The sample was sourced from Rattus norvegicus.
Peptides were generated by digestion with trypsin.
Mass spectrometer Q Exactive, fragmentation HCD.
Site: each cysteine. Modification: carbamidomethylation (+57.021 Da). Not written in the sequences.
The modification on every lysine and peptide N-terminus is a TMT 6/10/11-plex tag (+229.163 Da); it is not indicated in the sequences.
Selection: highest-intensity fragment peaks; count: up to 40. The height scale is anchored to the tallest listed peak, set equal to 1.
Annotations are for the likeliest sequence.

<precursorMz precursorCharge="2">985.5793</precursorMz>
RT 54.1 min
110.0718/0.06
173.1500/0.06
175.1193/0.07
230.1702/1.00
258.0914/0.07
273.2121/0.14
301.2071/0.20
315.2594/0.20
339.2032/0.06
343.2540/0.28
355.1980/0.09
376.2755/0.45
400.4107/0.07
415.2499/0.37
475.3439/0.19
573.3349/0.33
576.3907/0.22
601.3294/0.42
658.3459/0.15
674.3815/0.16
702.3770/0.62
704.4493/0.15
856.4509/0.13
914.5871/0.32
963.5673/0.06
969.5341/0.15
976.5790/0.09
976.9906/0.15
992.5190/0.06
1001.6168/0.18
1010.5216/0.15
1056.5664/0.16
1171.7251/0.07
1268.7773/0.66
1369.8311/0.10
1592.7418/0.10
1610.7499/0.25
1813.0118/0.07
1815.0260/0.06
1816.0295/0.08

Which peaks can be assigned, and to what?
y1 +K = 376.2755, y2 +V = 475.3439, y3 +T = 576.3907, y4 +Q = 704.4493, y6 +PI = 914.5871, y7 +S = 1001.6168, y9 +GL = 1171.7251, y10 +P = 1268.7773, y11 +T = 1369.8311, b1 +A = 301.2071, b2 +N = 415.2499, b3 +W = 601.3294, b4 +T = 702.3770, b6 +PG = 856.4509, b7 +L = 969.5341, b8 +S = 1056.5664, a1 = 273.2121, a3 = 573.3349, a4 = 674.3815, p-H2O 2+ = 976.5790, internal PIQ = 339.2032, internal PGLS = 355.1980, intact tag = 230.1702

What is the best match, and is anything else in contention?
  ANWTPGLSPIQTVK, probability 0.99

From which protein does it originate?
RT1-DMb (RT1-DMb, Q95575), residues 205 to 218.

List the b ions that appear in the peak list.
b1, b2, b3, b4, b6, b7 and b8.

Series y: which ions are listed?
y1, y2, y3, y4, y6, y7, y9, y10 and y11.

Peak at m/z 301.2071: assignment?
m/z 301.2071: b1, the first residue (A), charge 1+.